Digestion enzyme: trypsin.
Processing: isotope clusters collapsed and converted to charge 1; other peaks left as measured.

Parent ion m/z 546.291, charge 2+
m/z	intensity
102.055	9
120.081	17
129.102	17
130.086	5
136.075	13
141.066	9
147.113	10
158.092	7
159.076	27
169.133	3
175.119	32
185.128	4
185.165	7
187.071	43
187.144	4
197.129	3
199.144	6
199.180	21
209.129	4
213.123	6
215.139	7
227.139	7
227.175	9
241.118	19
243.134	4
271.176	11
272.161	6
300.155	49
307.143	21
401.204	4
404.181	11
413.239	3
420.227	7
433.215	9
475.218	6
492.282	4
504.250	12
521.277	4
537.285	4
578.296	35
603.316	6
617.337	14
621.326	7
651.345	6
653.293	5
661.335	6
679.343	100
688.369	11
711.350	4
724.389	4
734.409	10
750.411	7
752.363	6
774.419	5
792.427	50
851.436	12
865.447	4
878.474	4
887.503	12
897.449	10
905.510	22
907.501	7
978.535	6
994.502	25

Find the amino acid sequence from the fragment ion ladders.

The neutral mass is 1090.567 Da for the 2+ precursor at m/z 546.291.

From a start of water plus a proton (19.018), the y ions read from the C-terminal end:
y1 147.113: +128.095 = K
y2 307.143: +160.030 = C(+57.02)
y3 420.227: +113.084 = L/I
y4 521.277: +101.050 = T
y5 578.296: +57.019 = G
y6 679.343: +101.047 = T
y7 792.427: +113.084 = L/I
y8 905.510: +113.083 = L/I
MH+ minus the last y ion: 186.06 = perhaps W, or A + D, or E + G (order unknown)

b series, read from the N-terminus, starting from a proton (1.007):
b 187.071: +186.064 = perhaps W, or A + D, or E + G (order unknown)
b 300.155: +113.084 = L/I
b 413.239: +113.084 = L/I

Together the steps give <gap 186.064>LLTGTLC[+57.0215]K, with each open stretch written as its mass. Leu and Ile weigh the same, so both are written L.

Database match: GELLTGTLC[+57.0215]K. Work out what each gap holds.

Gap 186.064 -> GE (186.064)
Peptide mass: 1090.569 Da (calculated).

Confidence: 99%
Annotated peaks: 102.055 imm(E) | 129.102 y1-H2O | 130.086 y1-NH3 | 147.113 y1 | 159.076 a2 | 187.071 b2 | 187.144 internal LT-CO | 197.129 internal LT-H2O | 199.180 internal LL-CO | 215.139 internal LT | 227.175 internal LL | 243.134 internal EL | 272.161 a3 | 300.155 b3 | 307.143 y2 | 413.239 b4 | 420.227 y3 | 504.250 y4-NH3 | 521.277 y4 | 537.285 p-H2O++ | 578.296 y5 | 661.335 y6-H2O | 679.343 y6 | 774.419 y7-H2O | 792.427 y7 | 887.503 y8-H2O | 905.510 y8